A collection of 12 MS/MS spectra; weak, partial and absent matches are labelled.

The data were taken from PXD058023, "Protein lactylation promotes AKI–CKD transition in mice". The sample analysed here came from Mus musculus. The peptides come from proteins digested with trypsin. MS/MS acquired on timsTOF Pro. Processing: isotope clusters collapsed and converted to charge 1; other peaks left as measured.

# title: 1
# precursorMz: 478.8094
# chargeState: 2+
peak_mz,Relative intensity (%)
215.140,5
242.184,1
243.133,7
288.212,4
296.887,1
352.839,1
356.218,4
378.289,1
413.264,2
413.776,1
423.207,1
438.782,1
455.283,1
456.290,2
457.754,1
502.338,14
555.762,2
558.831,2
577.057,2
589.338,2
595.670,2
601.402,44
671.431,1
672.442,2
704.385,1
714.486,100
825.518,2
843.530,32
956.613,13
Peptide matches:
- LEIVK[+86.0368]IR (75%)
- IEIVK[+86.0368]LR (15%)
These differ only by I and L, which have the same mass.
Measured neutral mass: 955.604 Da
Fragment matches for the leading candidate:
- 215.140: a2
- 243.133: b2
- 356.218: b3
- 413.264: y6-H2O^2
- 455.283: b4
- 502.338: y3
- 601.402: y4
- 714.486: y5
- 825.518: y6-H2O
- 843.530: y6
- 956.613: prec

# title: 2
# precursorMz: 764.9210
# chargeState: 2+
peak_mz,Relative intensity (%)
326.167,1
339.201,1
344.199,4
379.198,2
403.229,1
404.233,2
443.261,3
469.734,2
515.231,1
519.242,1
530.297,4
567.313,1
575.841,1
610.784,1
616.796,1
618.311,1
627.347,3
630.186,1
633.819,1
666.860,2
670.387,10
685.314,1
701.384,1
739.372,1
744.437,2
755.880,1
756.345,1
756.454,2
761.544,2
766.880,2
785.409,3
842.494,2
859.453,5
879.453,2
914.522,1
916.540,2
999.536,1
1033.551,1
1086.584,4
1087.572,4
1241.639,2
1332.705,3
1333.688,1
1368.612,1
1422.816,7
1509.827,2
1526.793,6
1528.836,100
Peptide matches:
- PVFVSK[+86.0368]DPGLDLR (90%)
PTMs: hydroxyisobutyrylation on K6
Formula: C70H113N17O21
Measured neutral mass: 1527.827 Da
Fragment matches:
- 344.199: b3
- 403.229: y3
- 443.261: b4
- 530.297: b5
- 666.860: y11^2
- 670.387: y6
- 744.437: b6
- 785.409: y7
- 859.453: b7
- 999.536: y8
- 1086.584: y9
- 1241.639: b11
- 1332.705: y11
- 1528.836: prec

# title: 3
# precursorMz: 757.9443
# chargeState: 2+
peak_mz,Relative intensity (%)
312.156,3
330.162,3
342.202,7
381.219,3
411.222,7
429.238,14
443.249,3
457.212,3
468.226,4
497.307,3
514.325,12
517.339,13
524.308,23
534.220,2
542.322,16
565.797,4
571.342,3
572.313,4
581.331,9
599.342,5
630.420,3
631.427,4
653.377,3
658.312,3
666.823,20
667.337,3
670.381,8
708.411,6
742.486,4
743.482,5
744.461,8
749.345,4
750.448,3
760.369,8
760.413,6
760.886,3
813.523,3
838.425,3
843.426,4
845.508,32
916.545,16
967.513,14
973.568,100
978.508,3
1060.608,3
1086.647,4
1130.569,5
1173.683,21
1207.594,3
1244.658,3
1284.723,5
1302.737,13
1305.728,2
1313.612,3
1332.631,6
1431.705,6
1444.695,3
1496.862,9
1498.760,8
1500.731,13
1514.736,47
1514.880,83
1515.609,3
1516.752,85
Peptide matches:
- VIESLGATNLGK[+86.0368]VK (90%)
PTMs: hydroxyisobutyrylation on K12
Formula: C67H119N17O22
From protein: Glycine N-acyltransferase-like protein Keg1 (Keg1, Q9DCY0)
Position in protein: 113-126
Measured neutral mass: 1513.874 Da
Fragment matches:
- 342.202: b3
- 411.222: b4-H2O
- 429.238: b4
- 443.249: int(IESL)
- 514.325: a5
- 517.339: y4
- 524.308: b5-H2O
- 542.322: b5
- 571.342: a6
- 581.331: b6-H2O
- 599.342: b6
- 630.420: y5
- 670.381: b7
- 708.411: y13^2
- 744.461: y6
- 845.508: y7
- 916.545: y8
- 973.568: y9
- 1086.647: y10
- 1173.683: y11
- 1284.723: y12-H2O
- 1302.737: y12
- 1514.880: prec

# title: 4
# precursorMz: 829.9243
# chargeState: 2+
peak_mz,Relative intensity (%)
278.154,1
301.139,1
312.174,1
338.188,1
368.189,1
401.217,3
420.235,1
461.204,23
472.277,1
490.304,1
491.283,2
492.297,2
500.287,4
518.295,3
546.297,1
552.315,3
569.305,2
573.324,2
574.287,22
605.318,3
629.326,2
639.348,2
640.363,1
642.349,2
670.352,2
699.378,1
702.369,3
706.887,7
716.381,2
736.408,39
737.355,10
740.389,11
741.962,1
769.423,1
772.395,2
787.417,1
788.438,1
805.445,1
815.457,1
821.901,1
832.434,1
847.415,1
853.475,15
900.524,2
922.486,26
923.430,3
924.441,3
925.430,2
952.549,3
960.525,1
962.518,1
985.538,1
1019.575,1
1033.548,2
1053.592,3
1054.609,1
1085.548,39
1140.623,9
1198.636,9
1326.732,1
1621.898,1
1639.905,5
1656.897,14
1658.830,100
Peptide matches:
- DMK[+86.0368]IYWPDVIHR (90%)
PTMs: hydroxyisobutyrylation on K3
Formula: C77H115N19O20S
From protein: Ribonuclease T2-B (Rnaset2b, C0HKG6)
Position in protein: 96-107
Measured neutral mass: 1657.834 Da
Fragment matches:
- 312.174: y2
- 461.204: b3
- 491.283: int(K[+86.0368]IY)
- 546.297: a4
- 574.287: b4
- 639.348: y5
- 706.887: y10^2
- 736.408: y6
- 737.355: b5
- 772.395: y11^2
- 922.486: y7
- 923.430: b6
- 1085.548: y8
- 1198.636: y9
- 1658.830: prec

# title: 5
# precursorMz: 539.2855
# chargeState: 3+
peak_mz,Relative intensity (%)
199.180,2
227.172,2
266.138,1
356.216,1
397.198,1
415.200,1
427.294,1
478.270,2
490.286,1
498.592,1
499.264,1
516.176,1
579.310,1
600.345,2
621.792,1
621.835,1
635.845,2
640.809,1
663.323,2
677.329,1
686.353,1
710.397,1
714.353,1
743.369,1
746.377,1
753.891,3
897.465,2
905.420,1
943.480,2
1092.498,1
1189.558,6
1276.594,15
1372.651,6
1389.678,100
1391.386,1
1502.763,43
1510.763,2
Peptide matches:
- ILLSHFNWDK[+86.0368]EK (80%)
- ILLSHFNWDKEK[+86.0368] (5%)
The peaks do not settle the modification site.
From protein: E3 ubiquitin-protein ligase ARIH1 (Arih1, Q9Z1K5)
Position in protein: 131-142
Measured neutral mass: 1614.835 Da
Fragment matches for the leading candidate:
- 199.180: a2
- 227.172: b2
- 356.216: b6^2
- 427.294: b4
- 490.286: y3
- 743.369: y11-NH3^2
- 905.420: y6
- 1189.558: y8
- 1276.594: y9
- 1372.651: y10-NH3
- 1389.678: y10
- 1502.763: y11

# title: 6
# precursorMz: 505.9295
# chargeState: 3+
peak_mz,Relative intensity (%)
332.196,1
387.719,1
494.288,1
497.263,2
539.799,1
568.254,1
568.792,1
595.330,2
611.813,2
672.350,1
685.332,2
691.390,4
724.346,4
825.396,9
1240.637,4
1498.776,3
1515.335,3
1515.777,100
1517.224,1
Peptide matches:
- HKNPK[+86.0368]TGVYEEK (85%)
- other (15%)
PTMs: hydroxyisobutyrylation on K5
Formula: C67H106N18O22
From protein: Calnexin (Canx, P35564)
Position in protein: 207-218
Measured neutral mass: 1514.767 Da
Fragment matches:
- 387.719: b6-H2O^2
- 568.254: y4
- 568.792: y9^2
- 611.813: b10-H2O^2
- 685.332: b11^2
- 691.390: b5
- 724.346: y6
- 825.396: y7
- 1240.637: b10
- 1515.777: prec

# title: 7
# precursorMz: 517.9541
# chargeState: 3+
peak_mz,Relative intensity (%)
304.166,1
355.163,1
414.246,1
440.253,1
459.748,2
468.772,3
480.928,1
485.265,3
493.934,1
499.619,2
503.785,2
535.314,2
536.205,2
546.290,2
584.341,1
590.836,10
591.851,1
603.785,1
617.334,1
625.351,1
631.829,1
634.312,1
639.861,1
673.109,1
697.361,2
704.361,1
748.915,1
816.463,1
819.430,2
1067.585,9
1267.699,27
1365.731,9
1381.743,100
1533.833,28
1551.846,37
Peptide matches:
- GLNSLVHK[+86.0368]AEIER (90%)
PTMs: hydroxyisobutyrylation on K8
Formula: C67H114N20O22
From protein: Sterile alpha motif domain-containing protein 9-like (Samd9l, Q69Z37)
Position in protein: 1460-1472
Measured neutral mass: 1550.840 Da
Fragment matches:
- 304.166: y2
- 355.163: b4-NH3
- 459.748: b8-NH3^2
- 485.265: b5
- 503.785: b9^2
- 546.290: y4
- 584.341: b6
- 590.836: y9^2
- 617.334: y5
- 625.351: y10-H2O^2
- 704.361: b7-NH3
- 1067.585: y8
- 1267.699: y10
- 1381.743: y11
- 1551.846: prec

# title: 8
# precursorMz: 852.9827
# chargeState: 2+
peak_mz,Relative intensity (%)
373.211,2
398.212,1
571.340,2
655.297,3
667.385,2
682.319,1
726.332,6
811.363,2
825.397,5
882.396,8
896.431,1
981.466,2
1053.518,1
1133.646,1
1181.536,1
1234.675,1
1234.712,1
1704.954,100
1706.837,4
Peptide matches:
- TGK[+86.0368]VTLEYRPVIDK (35%)
- other (65%)
Measured neutral mass: 1703.951 Da
Fragment matches:
- 373.211: b3
- 571.340: y5
- 1704.954: prec

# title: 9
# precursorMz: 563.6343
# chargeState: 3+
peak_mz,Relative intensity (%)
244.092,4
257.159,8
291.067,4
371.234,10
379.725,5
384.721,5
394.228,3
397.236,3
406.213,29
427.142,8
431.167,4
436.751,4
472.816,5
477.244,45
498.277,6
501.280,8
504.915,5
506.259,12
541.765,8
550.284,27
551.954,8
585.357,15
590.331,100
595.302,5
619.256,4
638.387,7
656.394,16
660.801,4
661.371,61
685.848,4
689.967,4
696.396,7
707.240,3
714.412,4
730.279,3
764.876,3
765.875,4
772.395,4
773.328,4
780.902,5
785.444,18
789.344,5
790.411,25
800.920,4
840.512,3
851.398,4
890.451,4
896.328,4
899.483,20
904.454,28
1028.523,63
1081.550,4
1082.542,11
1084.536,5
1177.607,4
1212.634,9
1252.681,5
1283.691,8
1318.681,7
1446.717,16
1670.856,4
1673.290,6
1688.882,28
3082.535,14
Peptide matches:
- KLEK[+86.0368]AENEALAMQK (90%)
PTMs: hydroxyisobutyrylation on K4
Formula: C72H125N19O25S
From protein: B-cell receptor-associated protein 31 (Bcap31, Q61335)
Position in protein: 200-213
Measured neutral mass: 1687.881 Da
Fragment matches:
- 244.092: int(EN)
- 257.159: y2-H2O
- 371.234: b3
- 406.213: y3
- 477.244: y4
- 506.259: b8-NH3^2
- 541.765: b9-NH3^2
- 550.284: b9^2
- 585.357: b4
- 590.331: y5
- 638.387: b5-H2O
- 656.394: b5
- 661.371: y6
- 772.395: y7-H2O
- 780.902: y13^2
- 785.444: b6
- 790.411: y7
- 899.483: b7
- 904.454: y8
- 1028.523: b8
- 1081.550: b9-H2O
- 1082.542: b9-NH3
- 1212.634: b10
- 1283.691: b11
- 1318.681: y11
- 1688.882: prec

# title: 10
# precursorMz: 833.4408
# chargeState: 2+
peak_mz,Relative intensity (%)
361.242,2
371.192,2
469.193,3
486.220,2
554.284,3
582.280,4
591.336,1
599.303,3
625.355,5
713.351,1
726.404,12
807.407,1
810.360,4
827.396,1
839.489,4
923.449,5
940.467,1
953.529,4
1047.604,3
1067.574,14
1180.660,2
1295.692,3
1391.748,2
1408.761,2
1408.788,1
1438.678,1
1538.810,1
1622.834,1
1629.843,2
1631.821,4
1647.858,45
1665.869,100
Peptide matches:
- QELDINNITTYK[+86.0368]K (90%)
PTMs: hydroxyisobutyrylation on K12
Formula: C73H120N18O26
From protein: Calbindin (Calb1, P12658)
Position in protein: 224-236
Measured neutral mass: 1664.867 Da
Fragment matches:
- 361.242: y2
- 371.192: b3
- 469.193: b4-NH3
- 486.220: b4
- 582.280: b5-NH3
- 599.303: b5
- 625.355: y4
- 713.351: b6
- 726.404: y5
- 810.360: b7-NH3
- 827.396: b7
- 839.489: y6
- 923.449: b8-NH3
- 940.467: b8
- 953.529: y7
- 1067.574: y8
- 1180.660: y9
- 1295.692: y10
- 1391.748: y11-NH3
- 1408.761: y11
- 1665.869: prec

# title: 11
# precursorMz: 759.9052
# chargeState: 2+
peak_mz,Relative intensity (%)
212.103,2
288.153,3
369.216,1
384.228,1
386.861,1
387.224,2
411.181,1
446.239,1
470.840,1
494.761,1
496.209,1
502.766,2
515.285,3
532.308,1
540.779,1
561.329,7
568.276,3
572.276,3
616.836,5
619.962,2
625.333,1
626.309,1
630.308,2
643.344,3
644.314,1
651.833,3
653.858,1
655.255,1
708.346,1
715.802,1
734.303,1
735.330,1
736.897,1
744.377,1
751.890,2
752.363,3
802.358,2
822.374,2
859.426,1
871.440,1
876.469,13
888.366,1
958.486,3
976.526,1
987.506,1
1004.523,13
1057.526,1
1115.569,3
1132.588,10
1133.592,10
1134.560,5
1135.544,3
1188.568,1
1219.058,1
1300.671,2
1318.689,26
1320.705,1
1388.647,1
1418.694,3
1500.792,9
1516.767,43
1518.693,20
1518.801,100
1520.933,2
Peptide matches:
- SISVQQEK[+58.0055]ETIAK (75%)
- other (25%)
Measured neutral mass: 1517.796 Da
Fragment matches:
- 288.153: b3
- 369.216: b4-H2O
- 387.224: b4
- 502.766: y8^2
- 515.285: b5
- 561.329: y5
- 625.333: b6-H2O
- 626.309: b6-NH3
- 643.344: b6
- 876.469: y7
- 958.486: b8
- 987.506: y8-NH3
- 1004.523: y8
- 1115.569: y9-NH3
- 1132.588: y9
- 1133.592: y9 13C
- 1188.568: b10
- 1300.671: y11-H2O
- 1318.689: y11
- 1518.801: prec

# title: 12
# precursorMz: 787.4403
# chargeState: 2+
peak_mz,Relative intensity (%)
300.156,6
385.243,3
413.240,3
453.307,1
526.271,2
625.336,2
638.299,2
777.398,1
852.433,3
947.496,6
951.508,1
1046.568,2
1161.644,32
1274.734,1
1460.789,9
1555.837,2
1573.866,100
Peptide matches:
- ALDIPLVK[+86.0368]NWYR (40%)
- other (60%)
Measured neutral mass: 1572.866 Da
Fragment matches:
- 300.156: b3
- 385.243: a4
- 413.240: b4
- 638.299: y4
- 852.433: y5
- 951.508: y6
- 1161.644: y8
- 1274.734: y9